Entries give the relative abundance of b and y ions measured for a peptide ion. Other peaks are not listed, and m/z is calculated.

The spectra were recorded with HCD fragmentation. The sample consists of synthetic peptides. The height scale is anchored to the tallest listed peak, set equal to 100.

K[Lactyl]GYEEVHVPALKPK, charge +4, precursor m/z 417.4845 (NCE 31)
147.113(20) (y1)
186.132(14) (y5+++)
186.634(3) (y3++)
244.166(100) (y2)
258.145(15) (b2)
297.192(37) (y8+++)
327.221(39) (y6++)
330.215(24) (y9+++)
372.261(39) (y3)
376.755(13) (y7++)
421.208(28) (b3)
445.285(5) (y8++)
458.214(56) (b7++)
470.598(19) (y12+++)
475.258(2) (b12+++)
485.345(16) (y4)
489.605(13) (y13+++)
494.819(13) (y9++)
507.748(52) (b8++)
550.251(44) (b4)
556.275(12) (b9++)
556.382(7) (y5)
559.340(16) (y10++)
591.793(32) (b10++)
623.861(45) (y11++)
648.335(81) (b11++)
653.434(71) (y6)
679.293(22) (b5)
752.503(12) (y7)
778.362(6) (b6)
889.562(3) (y8)
915.421(13) (b7)
1014.489(14) (b8)
1182.579(4) (b10)

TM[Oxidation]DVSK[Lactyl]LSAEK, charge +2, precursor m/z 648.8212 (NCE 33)
147.113(42) (y1)
249.090(25) (b2)
276.155(6) (y2)
347.193(10) (y3)
364.117(34) (b3)
434.225(41) (y4)
463.186(6) (b4)
547.309(23) (y5)
747.425(12) (y6)
834.457(74) (y7)
933.525(31) (y8)
1048.552(100) (y9)

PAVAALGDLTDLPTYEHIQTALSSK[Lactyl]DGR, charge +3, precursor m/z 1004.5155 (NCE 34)
169.097(100) (b2)
175.119(14) (y1)
232.140(46) (y2)
268.166(81) (b3)
339.203(54) (b4)
347.167(8) (y3)
410.240(70) (b5)
523.324(17) (b6)
547.283(5) (y4)
634.315(10) (y5)
692.863(7) (y12++)
695.372(10) (b8)
721.348(19) (y6)
757.384(5) (y13++)
834.432(19) (y7)
838.916(4) (y14++)
905.469(20) (y8)
937.966(41) (y16++)
994.508(24) (y17++)
1006.516(31) (y9)
1024.531(6) (b11)
1052.021(7) (y18++)
1102.545(11) (y19++)
1134.575(56) (y10)
1137.615(7) (b12)
1159.087(7) (y20++)
1216.601(6) (y21++)
1245.111(23) (y22++)
1247.659(34) (y11)
1301.653(10) (y23++)
1335.715(4) (b14)
1337.172(10) (y24++)
1372.691(7) (y25++)
1384.718(27) (y12)
1513.760(17) (y13)
1676.824(9) (y14)
1777.871(5) (y15)
1874.924(33) (y16)
1877.964(8) (b18)

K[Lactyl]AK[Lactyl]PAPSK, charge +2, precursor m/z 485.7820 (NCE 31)
147.113(74) (y1)
234.145(18) (y2)
272.160(57) (b2)
320.687(8) (b5++)
331.198(100) (y3)
350.205(13) (y6++)
369.213(26) (b6++)
402.235(15) (y4)
472.277(93) (b3)
499.287(93) (y5)
640.366(14) (b5)
699.404(48) (y6)
737.419(1) (b6)
770.441(87) (y7)
824.451(3) (b7)

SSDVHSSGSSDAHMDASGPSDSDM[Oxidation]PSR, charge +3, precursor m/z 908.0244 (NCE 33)
175.071(6) (b2)
175.119(19) (y1)
290.098(75) (b3)
359.204(29) (y3)
389.167(14) (b4)
506.239(53) (y4)
526.226(64) (b5)
613.258(35) (b6)
627.753(44) (b13++)
693.273(15) (b14++)
708.298(24) (y6)
750.786(56) (b15++)
757.311(18) (b8)
786.305(17) (b16++)
803.317(16) (y15++)
823.325(10) (y7)
838.836(23) (y16++)
896.349(9) (y17++)
910.357(8) (y8)
1007.410(27) (y9)
1046.402(58) (b11)
1055.408(15) (y21++)
1064.431(45) (y10)
1098.924(23) (y22++)
1117.439(100) (b12)
1151.463(46) (y11)
1222.500(28) (y12)
1254.498(11) (b13)
1337.527(29) (y13)
1468.568(24) (y14)

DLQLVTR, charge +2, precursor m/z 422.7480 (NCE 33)
175.119(53) (y1)
229.118(24) (b2)
276.167(31) (y2)
357.177(11) (b3)
375.235(52) (y3)
488.319(85) (y4)
616.378(100) (y5)

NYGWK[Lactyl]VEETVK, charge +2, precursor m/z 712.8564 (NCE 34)
147.113(24) (y1)
246.181(12) (y2)
278.114(63) (b2)
335.135(38) (b3)
347.229(23) (y3)
452.753(4) (y7++)
476.271(23) (y4)
521.214(3) (b4)
545.793(7) (y8++)
605.314(42) (y5)
655.835(2) (y10++)
704.383(71) (y6)
721.330(3) (b5)
904.499(80) (y7)
1090.578(28) (y8)
1147.599(100) (y9)
1310.663(2) (y10)

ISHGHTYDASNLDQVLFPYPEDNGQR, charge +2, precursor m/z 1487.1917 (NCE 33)
175.119(9) (y1)
338.182(5) (b3)
360.199(5) (y3)
395.204(7) (b4)
474.242(42) (y4)
532.263(13) (b5)
589.269(8) (y5)
633.310(7) (b6)
796.374(5) (b7)
815.364(44) (y7)
911.401(20) (b8)
978.428(7) (y8)
982.438(9) (b9)
1075.480(100) (y9)
1183.513(9) (b11)
1222.549(46) (y10)
1318.604(4) (y23++)
1335.633(24) (y11)
1411.624(12) (b13)
1434.701(10) (y12)
1539.682(8) (b14)
1562.760(12) (y13)
1638.751(7) (b15)
1677.787(6) (y14)
1751.835(7) (b16)
1898.903(8) (b17)
1991.946(3) (y17)

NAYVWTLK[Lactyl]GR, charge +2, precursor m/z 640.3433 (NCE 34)
175.119(5) (y1)
186.087(21) (b2)
232.140(8) (y2)
349.151(58) (b3)
416.737(1) (y6++)
432.257(9) (y3)
448.219(4) (b4)
545.341(13) (y4)
547.803(2) (y8++)
634.298(1) (b5)
646.388(34) (y5)
735.346(1) (b6)
832.468(100) (y6)
931.536(60) (y7)
1094.599(28) (y8)
1105.568(1) (b9)
1165.636(1) (y9)

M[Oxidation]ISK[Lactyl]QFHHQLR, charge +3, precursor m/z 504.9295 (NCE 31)
175.119(37) (y1)
261.127(8) (b2)
277.164(8) (y4++)
288.203(4) (y2)
345.693(12) (y5++)
348.159(5) (b3)
412.205(3) (b6++)
416.262(13) (y3)
419.228(8) (y6++)
483.257(13) (y7++)
548.275(4) (b4)
549.263(1) (b8++)
553.320(37) (y4)
583.315(22) (y8++)
613.293(1) (b9++)
626.831(100) (y9++)
683.373(21) (y10++)
690.379(15) (y5)
823.402(1) (b6)
837.448(10) (y6)
965.506(6) (y7)

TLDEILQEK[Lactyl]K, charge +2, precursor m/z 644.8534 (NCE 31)
147.113(24) (y1)
215.139(65) (b2)
330.166(49) (b3)
347.229(40) (y2)
359.211(3) (y5++)
415.753(5) (y6++)
459.209(31) (b4)
476.271(24) (y3)
571.801(1) (b9++)
572.293(9) (b5)
594.330(1) (y9++)
604.330(27) (y4)
685.377(3) (b6)
717.414(76) (y5)
830.498(29) (y6)
942.478(2) (b8)
959.541(27) (y7)
1074.568(100) (y8)
1187.652(1) (y9)

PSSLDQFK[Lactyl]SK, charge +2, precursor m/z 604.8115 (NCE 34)
147.113(25) (y1)
185.092(43) (b2)
234.145(28) (y2)
272.124(22) (b3)
385.208(3) (b4)
434.261(39) (y3)
469.253(2) (y7++)
500.235(13) (b5)
556.285(7) (y9++)
581.329(29) (y4)
628.294(3) (b6)
709.388(26) (y5)
775.362(6) (b7)
824.415(60) (y6)
937.499(22) (y7)
1024.531(67) (y8)
1111.563(100) (y9)

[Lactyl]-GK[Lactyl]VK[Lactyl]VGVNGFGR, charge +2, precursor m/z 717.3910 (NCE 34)
130.050(1) (b1)
175.119(25) (y1)
232.140(6) (y2)
330.166(100) (b2)
379.209(2) (y3)
429.234(42) (b3)
436.230(11) (y4)
550.273(17) (y5)
629.350(11) (b4)
649.342(8) (y6)
706.363(87) (y7)
805.432(79) (y8)
1005.548(66) (y9)
1104.616(29) (y10)